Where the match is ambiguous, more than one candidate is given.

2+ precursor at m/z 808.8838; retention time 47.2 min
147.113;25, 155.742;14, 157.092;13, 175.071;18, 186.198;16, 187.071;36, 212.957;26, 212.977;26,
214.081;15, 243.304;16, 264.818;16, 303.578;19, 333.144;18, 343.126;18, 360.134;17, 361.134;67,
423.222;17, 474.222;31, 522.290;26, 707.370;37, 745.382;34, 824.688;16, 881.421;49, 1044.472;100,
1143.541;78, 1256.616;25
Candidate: SSGEIVYC[Propionamide]GQVFEK (prob. 0.99)
Modifications: propionamide on C8
Elemental formula: C71H109N17O24S
Monoisotopic mass: 1615.7552 Da
Error: -1.3 ppm
Cleavages seen: 9 of 13
Residues whose order the peaks leave open: G3-E4, G9-Q10, F12-E13
Fragment matches:
147.113;25 (y1+), 155.742;14 (?), 157.092;13 (?), 175.071;18 (b2+), 186.198;16 (?), 187.071;36 (GE internal), 212.957;26 (?), 212.977;26 (?),
214.081;15 (b3-H2O+), 243.304;16 (?), 264.818;16 (?), 303.578;19 (?), 333.144;18 (?), 343.126;18 (b4-H2O+), 360.134;17 (C[Propionamide]GQ internal), 361.134;67 (b4+),
423.222;17 (y3+), 474.222;31 (b5+), 522.290;26 (y4+), 707.370;37 (y6+), 745.382;34 (?), 824.688;16 (?), 881.421;49 (y7+), 1044.472;100 (y8+),
1143.541;78 (y9+), 1256.616;25 (y10+)

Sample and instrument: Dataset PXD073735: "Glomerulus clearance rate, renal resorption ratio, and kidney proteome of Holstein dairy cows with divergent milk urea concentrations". Sample organism: Bos taurus. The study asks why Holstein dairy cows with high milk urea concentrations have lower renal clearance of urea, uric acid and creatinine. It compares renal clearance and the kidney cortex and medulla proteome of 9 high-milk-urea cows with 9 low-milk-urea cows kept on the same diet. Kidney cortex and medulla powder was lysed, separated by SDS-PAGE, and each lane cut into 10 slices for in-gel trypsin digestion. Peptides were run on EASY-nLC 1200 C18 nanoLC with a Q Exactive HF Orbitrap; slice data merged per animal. Recorded for this sample: strain: German Holstein; material: kidney cortex and medulla; medium: total mixed ration, 15% crude protein. Proteolysis: trypsin. These spectra were measured on Q Exactive HF.